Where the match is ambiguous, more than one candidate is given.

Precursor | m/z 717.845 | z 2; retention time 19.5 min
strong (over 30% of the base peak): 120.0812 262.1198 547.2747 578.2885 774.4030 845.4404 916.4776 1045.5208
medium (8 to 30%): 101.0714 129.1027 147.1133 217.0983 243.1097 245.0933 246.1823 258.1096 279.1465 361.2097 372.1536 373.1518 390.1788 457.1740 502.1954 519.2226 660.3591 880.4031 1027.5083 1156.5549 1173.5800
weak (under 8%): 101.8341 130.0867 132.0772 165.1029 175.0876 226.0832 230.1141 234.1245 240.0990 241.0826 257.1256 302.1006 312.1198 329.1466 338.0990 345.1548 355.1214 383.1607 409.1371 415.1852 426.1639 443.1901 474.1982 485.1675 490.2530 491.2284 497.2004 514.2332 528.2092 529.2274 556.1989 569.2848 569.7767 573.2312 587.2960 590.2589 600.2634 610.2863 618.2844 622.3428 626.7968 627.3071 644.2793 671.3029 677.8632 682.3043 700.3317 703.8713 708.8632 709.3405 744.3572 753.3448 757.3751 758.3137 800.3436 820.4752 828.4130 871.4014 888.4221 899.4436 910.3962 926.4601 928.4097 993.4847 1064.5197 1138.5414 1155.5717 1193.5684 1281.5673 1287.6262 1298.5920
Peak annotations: 147.1133 y1, 246.1823 y2, 361.2097 y3, 490.2530 y4, 547.2747 y5, 660.3591 y6, 774.4030 y7, 845.4404 y8, 916.4776 y9, 1045.5208 y10, 1173.5800 y11, 587.2960 y11 2+, 1287.6262 y12, 262.1198 b2, 390.1788 b3, 519.2226 b4, 590.2589 b5, 888.4221 b8, 129.1027 y1-H2O, 130.0867 y1-NH3, 757.3751 y7-NH3, 828.4130 y8-NH3, 899.4436 y9-NH3, 1027.5083 y10-H2O, 1155.5717 y11-H2O, 1156.5549 y11-NH3, 578.2885 y11-H2O 2+, 245.0933 b2-NH3, 373.1518 b3-NH3, 502.1954 b4-NH3, 573.2312 b5-NH3, 758.3137 b7-NH3, 871.4014 b8-NH3, 234.1245 a2, 491.2284 a4, 709.3405 precursor-NH3 2+, 230.1141 internal QE-CO, 240.0990 internal QE-H2O, 243.1097 internal NQ, 257.1256 internal AAN, 258.1096 internal QE, 302.1006 internal GED, 329.1466 internal QEA, 372.1536 internal NQE, 415.1852 internal LGED, 443.1901 internal NQEA, 101.0714 immonium Q, 120.0812 immonium F
Candidate: FNQEAANLGEDVK
ID confidence: probable
Modifications: none
Monoisotopic mass: 1433.6787 Da
Share of listed intensity explained: 79%
Bonds covered: 12 of 12
Source protein: Thiol peroxidase (tpX, Q72CQ5)
Location: 72-84
Protein's organism: Nitratidesulfovibrio vulgaris
Precursor neutral mass: 1433.675 Da
Order not shown by the fragments: none

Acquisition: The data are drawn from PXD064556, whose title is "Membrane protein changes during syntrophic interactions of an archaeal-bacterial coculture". The study's record names Nitratidesulfovibrio vulgaris str. Hildenborough and Methanococcus maripaludis S2. Conditions of this sample: material: whole cells; medium: CCMA medium, anaerobic, 37 °C; time: stationary phase. Protease used: trypsin. Spectra were acquired by HCD fragmentation; the instrument was Orbitrap Exploris 480.